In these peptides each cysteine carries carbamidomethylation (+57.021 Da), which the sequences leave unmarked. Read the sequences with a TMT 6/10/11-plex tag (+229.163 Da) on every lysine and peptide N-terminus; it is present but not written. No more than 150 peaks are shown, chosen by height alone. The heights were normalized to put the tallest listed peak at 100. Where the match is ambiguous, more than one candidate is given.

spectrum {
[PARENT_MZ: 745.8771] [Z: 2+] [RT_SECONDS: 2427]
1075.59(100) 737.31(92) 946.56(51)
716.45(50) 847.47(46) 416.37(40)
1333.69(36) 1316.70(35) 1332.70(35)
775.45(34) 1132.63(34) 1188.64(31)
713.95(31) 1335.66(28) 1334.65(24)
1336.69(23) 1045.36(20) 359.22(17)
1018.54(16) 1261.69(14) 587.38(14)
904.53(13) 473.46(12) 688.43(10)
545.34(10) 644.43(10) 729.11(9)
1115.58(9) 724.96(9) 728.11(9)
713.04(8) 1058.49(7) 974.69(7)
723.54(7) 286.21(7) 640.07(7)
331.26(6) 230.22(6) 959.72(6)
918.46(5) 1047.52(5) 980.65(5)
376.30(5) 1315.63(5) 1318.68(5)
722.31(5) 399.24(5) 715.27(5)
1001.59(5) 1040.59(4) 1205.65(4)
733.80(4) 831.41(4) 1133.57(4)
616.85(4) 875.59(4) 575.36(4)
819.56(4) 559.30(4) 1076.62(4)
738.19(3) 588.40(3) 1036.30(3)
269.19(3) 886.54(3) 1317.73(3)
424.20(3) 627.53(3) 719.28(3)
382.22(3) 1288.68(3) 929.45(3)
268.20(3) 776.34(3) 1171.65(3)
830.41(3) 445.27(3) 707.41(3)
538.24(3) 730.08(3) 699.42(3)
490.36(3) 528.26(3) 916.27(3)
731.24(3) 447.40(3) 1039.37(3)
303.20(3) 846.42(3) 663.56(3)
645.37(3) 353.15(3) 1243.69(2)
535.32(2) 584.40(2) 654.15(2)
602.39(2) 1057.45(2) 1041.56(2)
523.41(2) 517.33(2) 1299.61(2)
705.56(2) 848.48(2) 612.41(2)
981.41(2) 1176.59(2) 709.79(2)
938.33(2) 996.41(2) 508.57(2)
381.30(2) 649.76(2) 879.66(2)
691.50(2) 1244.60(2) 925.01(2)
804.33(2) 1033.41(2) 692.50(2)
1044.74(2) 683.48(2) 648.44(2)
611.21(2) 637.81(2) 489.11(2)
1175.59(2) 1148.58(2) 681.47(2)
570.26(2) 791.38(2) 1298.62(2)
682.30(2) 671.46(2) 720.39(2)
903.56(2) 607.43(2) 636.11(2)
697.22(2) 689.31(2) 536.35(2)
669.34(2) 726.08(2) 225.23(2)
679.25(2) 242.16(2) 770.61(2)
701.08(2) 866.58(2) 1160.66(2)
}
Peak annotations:
y2 +QR: 303.20
y3 +L: 416.37
y4 +E: 545.34
y5 +V: 644.43
y6 +M: 775.45
y7 +E: 904.53
y8 +N: 1018.54
y9 +N: 1132.63
b1 +E: 359.22
b2 +N: 473.46
b3 +N: 587.38
b4 +E: 716.45
b5 +M: 847.47
b6 +V: 946.56
b7 +E: 1075.59
b8 +L: 1188.64
b9 +Q: 1316.70
y2-NH3: 286.21
y7-H2O: 886.54
y8-NH3: 1001.59
y9-NH3: 1115.58
b4-NH3: 699.42
b5-NH3: 830.41
b6-NH3: 929.45
b7-NH3: 1058.49
b8-NH3: 1171.65
b9-NH3: 1299.61
a1: 331.26
a2: 445.27
a3: 559.30
a4: 688.43
a9: 1288.68
precursor-H2O(2+): 737.31
b3 isotope: 588.40
y5 isotope: 645.37
y6 isotope: 776.34
b5 isotope: 848.48
b7 isotope: 1076.62
y9 isotope: 1133.57
b9 isotope: 1317.73
Putative IDs:
#1 ENNEMVELQR	99%
Modifications: only the fixed ones
Elemental formula: C58[13C]4H104N17[15N]O22S
Precursor mass error: -0.1 ppm
Bonds covered: 9 of 9
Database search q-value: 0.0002
Source protein: Protein bicaudal D homolog 1 (BICD1, Q96G01)
Taxon: Homo sapiens
Observed mass: 1489.740 Da
Residues whose order the peaks leave open: none

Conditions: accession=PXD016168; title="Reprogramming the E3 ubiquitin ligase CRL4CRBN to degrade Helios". The sample was sourced from Homo sapiens. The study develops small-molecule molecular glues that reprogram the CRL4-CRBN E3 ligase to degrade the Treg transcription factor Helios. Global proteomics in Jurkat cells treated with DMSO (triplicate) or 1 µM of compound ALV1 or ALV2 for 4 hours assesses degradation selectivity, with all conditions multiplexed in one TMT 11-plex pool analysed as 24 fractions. Sample conditions: run type: fraction series; strain: Jurkat; material: cells; health: T-cell acute lymphoblastic leukemia cell line; time: 4 hours; tmt channels: vehicle (DMSO) x3, ALV1 1 µM, ALV2 1 µM; fraction: 23. The peptides come from proteins digested with trypsin. Precursors were fragmented using CID; instrument: Orbitrap Fusion Lumos. Low-resolution MS/MS; allow 0.5 m/z on fragment masses.